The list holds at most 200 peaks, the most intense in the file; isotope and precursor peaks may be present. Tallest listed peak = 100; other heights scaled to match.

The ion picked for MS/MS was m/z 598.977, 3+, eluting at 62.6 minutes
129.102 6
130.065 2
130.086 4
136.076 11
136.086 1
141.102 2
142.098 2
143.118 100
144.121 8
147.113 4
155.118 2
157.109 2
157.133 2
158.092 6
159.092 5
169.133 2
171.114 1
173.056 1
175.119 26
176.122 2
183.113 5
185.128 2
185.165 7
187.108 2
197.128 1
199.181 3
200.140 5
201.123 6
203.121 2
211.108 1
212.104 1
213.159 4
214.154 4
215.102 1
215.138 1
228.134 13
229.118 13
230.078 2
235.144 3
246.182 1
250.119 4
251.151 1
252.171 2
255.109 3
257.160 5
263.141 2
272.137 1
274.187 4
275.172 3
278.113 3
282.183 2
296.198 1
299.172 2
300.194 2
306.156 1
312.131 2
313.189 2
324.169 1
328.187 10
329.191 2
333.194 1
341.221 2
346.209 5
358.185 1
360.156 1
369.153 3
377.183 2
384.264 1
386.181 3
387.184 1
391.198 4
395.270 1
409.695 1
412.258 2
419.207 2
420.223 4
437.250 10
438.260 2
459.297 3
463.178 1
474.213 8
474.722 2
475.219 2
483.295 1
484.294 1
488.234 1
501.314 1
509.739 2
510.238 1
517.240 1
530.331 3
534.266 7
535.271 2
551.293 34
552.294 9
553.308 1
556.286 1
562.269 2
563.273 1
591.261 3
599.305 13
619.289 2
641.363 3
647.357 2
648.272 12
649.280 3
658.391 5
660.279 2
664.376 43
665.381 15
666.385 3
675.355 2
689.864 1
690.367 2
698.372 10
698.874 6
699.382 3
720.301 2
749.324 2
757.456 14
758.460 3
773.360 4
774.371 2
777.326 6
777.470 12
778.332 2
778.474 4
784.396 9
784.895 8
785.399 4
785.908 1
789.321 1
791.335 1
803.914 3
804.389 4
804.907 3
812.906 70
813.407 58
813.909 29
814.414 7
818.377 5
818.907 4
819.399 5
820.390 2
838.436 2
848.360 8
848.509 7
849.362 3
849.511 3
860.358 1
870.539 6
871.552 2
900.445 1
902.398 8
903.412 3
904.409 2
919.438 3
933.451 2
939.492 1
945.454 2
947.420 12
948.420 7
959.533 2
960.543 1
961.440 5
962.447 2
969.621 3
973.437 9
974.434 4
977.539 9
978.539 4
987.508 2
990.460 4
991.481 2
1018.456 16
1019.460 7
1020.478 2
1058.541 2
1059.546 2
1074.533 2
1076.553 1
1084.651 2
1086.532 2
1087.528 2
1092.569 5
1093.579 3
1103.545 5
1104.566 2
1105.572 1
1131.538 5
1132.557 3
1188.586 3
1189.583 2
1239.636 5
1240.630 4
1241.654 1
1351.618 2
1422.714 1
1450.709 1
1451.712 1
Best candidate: (+57.02)-IGGDRFDEAIINYVR
Assignment confidence: medium, 70%
Not ruled out: none of these - very low, 30%
Precursor neutral mass: 1793.909 Da
Interpreted peaks:
175.119 → y1 +R
274.187 → y2 +V
437.250 → y3 +Y
551.293 → y4 +N
664.376 → y5 +I
977.539 → y8 +EAI
1092.569 → y9 +D
1239.636 → y10 +F
698.372 → y11^2 +R
784.396 → y13^2 +GD
812.906 → y14^2 +G
171.114 → b1 +(+57.02)-I
228.134 → b2 +G
556.286 → b5 +GDR
818.377 → b7 +FD
409.695 → b7^2
947.420 → b8 +E
474.213 → b8^2
1018.456 → b9 +A
1131.538 → b10 +I
157.109 → y1-H2O
158.092 → y1-NH3
420.223 → y3-NH3
534.266 → y4-NH3
959.533 → y8-H2O
689.864 → y11-NH3^2
804.389 → y14-NH3^2
143.118 → a1
200.140 → a2
257.160 → a3
990.460 → a9
1103.545 → a10
157.133 → internal-AI-CO
173.056 → internal-GD
185.128 → internal-AI
230.078 → internal-GGD
235.144 → internal-YV-CO
250.119 → internal-NY-CO
263.141 → internal-YV
272.137 → internal-DR
278.113 → internal-NY
341.221 → internal-IIN
377.183 → internal-NYV
391.198 → internal-INY
412.258 → internal-AIIN
463.178 → internal-FDEA
136.076 → imm Y
144.121 → a1 M+1
176.122 → y1 M+1
535.271 → y4-NH3 M+1
552.294 → y4 M+1
665.381 → y5 M+1
666.385 → y5 M+2
690.367 → y11-NH3^2 M+1
698.874 → y11^2 M+1
699.382 → y11^2 M+2
784.895 → y13^2 M+1
785.399 → y13^2 M+2
785.908 → y13^2 M+3
813.407 → y14^2 M+1
813.909 → y14^2 M+2
814.414 → y14^2 M+3
948.420 → b8 M+1
960.543 → y8-H2O M+1
978.539 → y8 M+1
1019.460 → b9 M+1
1093.579 → y9 M+1
1240.630 → y10 M+1

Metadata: The sample analysed here came from Escherichia coli. The peptides result from digestion with trypsin. MS2 spectra: HCD, acquired on Q Exactive.